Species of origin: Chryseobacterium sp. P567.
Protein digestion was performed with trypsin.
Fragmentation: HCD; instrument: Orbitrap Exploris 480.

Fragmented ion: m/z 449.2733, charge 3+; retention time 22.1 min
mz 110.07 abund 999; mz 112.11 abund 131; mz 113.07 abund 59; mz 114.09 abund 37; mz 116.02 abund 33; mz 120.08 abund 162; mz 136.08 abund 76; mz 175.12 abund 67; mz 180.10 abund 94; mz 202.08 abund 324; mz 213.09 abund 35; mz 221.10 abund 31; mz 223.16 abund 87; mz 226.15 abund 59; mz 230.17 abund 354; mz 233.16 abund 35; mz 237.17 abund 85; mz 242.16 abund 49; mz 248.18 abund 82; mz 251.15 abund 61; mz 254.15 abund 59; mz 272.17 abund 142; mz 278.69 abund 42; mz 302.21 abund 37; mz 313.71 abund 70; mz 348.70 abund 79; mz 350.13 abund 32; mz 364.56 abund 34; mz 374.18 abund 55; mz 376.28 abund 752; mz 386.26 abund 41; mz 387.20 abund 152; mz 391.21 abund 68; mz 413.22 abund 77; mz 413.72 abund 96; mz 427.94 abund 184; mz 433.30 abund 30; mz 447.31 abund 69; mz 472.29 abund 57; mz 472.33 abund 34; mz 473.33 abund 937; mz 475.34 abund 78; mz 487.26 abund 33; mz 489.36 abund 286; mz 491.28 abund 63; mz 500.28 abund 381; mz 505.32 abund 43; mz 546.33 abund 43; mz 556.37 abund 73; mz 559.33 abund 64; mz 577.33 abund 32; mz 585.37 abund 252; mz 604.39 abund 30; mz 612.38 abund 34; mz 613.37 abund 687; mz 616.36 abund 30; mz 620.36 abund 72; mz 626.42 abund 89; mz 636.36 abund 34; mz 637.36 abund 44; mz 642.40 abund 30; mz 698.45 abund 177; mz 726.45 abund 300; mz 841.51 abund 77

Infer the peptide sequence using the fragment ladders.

The neutral mass is 1344.798 Da for the 3+ precursor at m/z 449.2733.

The y series goes from the C-terminus, and its starting value is water plus a proton (19.018):
y1 376.28: +357.26 = K(+229.16)
y2 473.33: +97.05 = P
y3 620.36: +147.03 = M(+15.99)
Subtract the last y ion from the whole peptide (MH+): 725.45 = a gap, not read here

The b-ion series, read from the N-terminus, with a start of 1.007 (one proton):
b? 387.20: +386.19 = a gap, not read here
b? 500.28: +113.08 = L/I
b? 613.37: +113.09 = L/I
b? 726.45: +113.08 = L/I
From the final b ion to the whole peptide (MH+ minus water): 601.34 = a gap, not read here

Result: {386.19}LLLM[Oxidation]PK[TMT6plex], incomplete where a mass is shown. Each L may be isoleucine.

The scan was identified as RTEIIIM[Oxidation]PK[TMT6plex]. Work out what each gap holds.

RTE accounts for the 386.19 gap (calc. 386.191).
The whole peptide comes to 1344.800 Da, against 1344.798 measured.

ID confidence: 0.99
Assignments: 230.17: whole tag; 237.17: y2^2+; 376.28: y1; 387.20: b3; 427.94: precursor-CH4SO^3+; 472.29: a4; 473.33: y2; 500.28: b4; 556.37: y3-CH4SO; 585.37: a5; 613.37: b5; 620.36: y3; 698.45: a6; 726.45: b6